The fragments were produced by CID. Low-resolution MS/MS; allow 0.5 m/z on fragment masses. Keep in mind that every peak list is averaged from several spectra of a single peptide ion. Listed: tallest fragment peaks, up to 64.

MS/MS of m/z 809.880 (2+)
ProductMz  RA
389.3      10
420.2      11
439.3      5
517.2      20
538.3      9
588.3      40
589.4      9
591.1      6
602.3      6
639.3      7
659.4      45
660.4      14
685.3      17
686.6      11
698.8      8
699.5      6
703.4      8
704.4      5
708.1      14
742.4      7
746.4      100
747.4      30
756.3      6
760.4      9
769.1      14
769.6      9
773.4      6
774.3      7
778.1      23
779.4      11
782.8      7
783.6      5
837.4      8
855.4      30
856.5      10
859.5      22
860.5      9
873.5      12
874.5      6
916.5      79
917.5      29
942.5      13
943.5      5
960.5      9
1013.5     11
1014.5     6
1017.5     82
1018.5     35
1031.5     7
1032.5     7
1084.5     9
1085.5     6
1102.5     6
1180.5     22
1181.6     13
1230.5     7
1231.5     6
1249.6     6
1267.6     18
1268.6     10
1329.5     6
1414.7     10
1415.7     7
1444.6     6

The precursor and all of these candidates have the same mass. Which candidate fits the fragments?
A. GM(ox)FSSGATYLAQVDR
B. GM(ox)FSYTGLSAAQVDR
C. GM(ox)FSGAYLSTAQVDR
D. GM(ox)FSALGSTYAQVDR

Candidate B: GM(ox)FSYTGLSAAQVDR. For the b and y ions, the match counts are 14 for A, 24 for B, 14 for C and 14 for D.

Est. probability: 0.99
Peak assignments:
y3	389.3
y4	517.2
y5	588.3
y6	659.4
y7	746.4
y8	859.5
y9	916.5
y10	1017.5
y11	1180.5
y12	1267.6
y13	1414.7
y13++	708.1
b4	439.3
b5	602.3
b6	703.4
b7	760.4
b8	873.5
b9	960.5
b10	1031.5
b11	1102.5
b12	1230.5
b13	1329.5
b14	1444.6
y12-H2O	1249.6
y13-H2O++	698.8
b6-H2O	685.3
b7-H2O	742.4
b8-H2O	855.4
b9-H2O	942.5
b10-H2O	1013.5
b11-H2O	1084.5
y5 13C	589.4
y6 13C	660.4
y7 13C	747.4
b8-H2O 13C	856.5
y8 13C	860.5
b8 13C	874.5
y9 13C	917.5
b9-H2O 13C	943.5
b10-H2O 13C	1014.5
y10 13C	1018.5
y11 13C	1181.6
b12 13C	1231.5
y12 13C	1268.6
y13 13C	1415.7